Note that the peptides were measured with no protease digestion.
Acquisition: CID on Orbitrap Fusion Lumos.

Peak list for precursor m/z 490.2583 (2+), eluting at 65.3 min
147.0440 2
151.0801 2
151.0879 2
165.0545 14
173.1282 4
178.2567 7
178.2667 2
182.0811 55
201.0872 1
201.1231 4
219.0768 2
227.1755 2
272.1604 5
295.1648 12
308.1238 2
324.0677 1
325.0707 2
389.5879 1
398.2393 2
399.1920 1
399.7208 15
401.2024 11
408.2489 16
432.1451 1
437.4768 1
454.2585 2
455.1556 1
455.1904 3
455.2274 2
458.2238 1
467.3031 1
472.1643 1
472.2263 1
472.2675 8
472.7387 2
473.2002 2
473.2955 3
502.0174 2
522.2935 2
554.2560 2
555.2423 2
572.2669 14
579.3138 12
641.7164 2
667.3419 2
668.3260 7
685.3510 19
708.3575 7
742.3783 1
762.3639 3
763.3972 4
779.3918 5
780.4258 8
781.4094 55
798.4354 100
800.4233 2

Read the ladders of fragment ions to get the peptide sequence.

The 2+ precursor at m/z 490.2583 corresponds to a neutral mass of 978.502 Da.

y ions, from the C-terminus, starting at water plus a proton (19.018):
y1 182.0811: +163.0633 = Y
y2 295.1648: +113.0837 = L/I
y3 408.2489: +113.0841 = L/I
y4 522.2935: +114.0446 = N
y5 579.3138: +57.0203 = G
y6 708.3575: +129.0437 = E
y7 779.3918: +71.0343 = A
From the last y ion to the intact peptide (MH+): 200.12 = a gap (could be L/I + S, or T + V, in either order)

Start at 1.007 (a proton) and follow the b series from the N-terminus:
b2 201.1231: +200.1158 = a gap (could be L/I + S, or T + V, in either order)
b3 272.1604: +71.0373 = A
b4 401.2024: +129.0420 = E
b5 458.2238: +57.0214 = G
b6 572.2669: +114.0431 = N
b7 685.3510: +113.0841 = L/I
b8 798.4354: +113.0844 = L/I
MH+ - H2O - last b ion: 163.06 = Y

From these steps alone: [gap 200.1158]AEGNLLY. L stands for leucine or isoleucine, which have the same mass.

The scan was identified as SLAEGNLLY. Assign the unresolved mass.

200.1158 = SL (calculated 200.116)
Whole peptide: calculated 978.502 Da, measured 978.502.

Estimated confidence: near certain, 99%
Ion assignments:
173.1282: a2
182.0811: y1
201.0872: internal-AE
201.1231: b2
227.1755: internal-LL
272.1604: b3
295.1648: y2
398.2393: internal-GNLL
401.2024: b4
408.2489: y3
458.2238: b5
522.2935: y4
554.2560: b6-H2O
555.2423: b6-NH3
572.2669: b6
579.3138: y5
667.3419: b7-H2O
668.3260: b7-NH3
685.3510: b7
708.3575: y6
762.3639: y7-NH3
779.3918: y7
780.4258: b8-H2O
781.4094: b8-NH3
798.4354: b8